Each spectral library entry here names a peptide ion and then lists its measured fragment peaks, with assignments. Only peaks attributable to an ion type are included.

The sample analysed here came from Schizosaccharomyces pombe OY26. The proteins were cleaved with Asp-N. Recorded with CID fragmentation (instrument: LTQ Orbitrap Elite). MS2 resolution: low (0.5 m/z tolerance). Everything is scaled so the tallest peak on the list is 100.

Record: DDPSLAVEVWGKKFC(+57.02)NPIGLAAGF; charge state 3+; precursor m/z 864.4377
> 1185.54/100 b22²⁺
> 788.24/76 y22³⁺
> 1149.95/70 b21²⁺
> 1033.00/55 y19²⁺
> 1029.48/29 b18²⁺
> 997.42/23 y18²⁺
> 947.86/21 y17²⁺
> 1132.74/21 y21²⁺
> 1213.66/18 b23²⁺
> 1089.40/15 y20²⁺
> 1057.63/14 b19²⁺
> 745.50/12 y8
> 833.72/12 y15²⁺
> 365.23/11 y4
> 827.45/9 b8
> 1112.65/9 b10
> 923.98/8 b16²⁺
Confidence in the match: 0.99

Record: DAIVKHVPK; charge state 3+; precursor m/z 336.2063
> 410.82/100 y7²⁺
> 354.41/38 y6²⁺
> 297.95/33 y8³⁺
> 158.99/28 a2
> 187.01/18 b2
> 244.14/13 y2
> 300.18/10 b3
> 128.99/8 y1-H2O
> 608.36/6 y5
> 480.32/5 y4
> 343.24/4 y3
Confidence in the match: 0.99

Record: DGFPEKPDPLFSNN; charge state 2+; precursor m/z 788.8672
> 629.47/100 y11²⁺
> 1243.52/28 b11
> 886.31/26 b8
> 691.27/22 y6
> 903.38/18 y8
> 1244.55/17 b11 13C
> 1096.38/15 b10
Confidence in the match: 0.99

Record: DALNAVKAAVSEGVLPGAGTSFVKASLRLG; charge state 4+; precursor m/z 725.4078
> 865.99/100 y18²⁺
> 787.89/88 y16²⁺
> 731.27/43 y15²⁺
> 837.27/34 y17²⁺
> 663.60/27 b14²⁺
> 614.09/26 b13²⁺
> 744.71/20 y7
> 487.95/18 y15³⁺
> 616.48/14 y6
> 973.81/14 y20²⁺
> 953.57/13 b10
> 805.81/10 y25³⁺
> 843.51/9 y8
> 585.26/9 b12²⁺
> 649.66/9 y20³⁺
> 854.45/9 b9
> 954.59/7 b10 13C
> 584.50/6 b6
> 765.42/6 b8-H2O
> 855.52/5 b9 13C
Confidence in the match: 0.99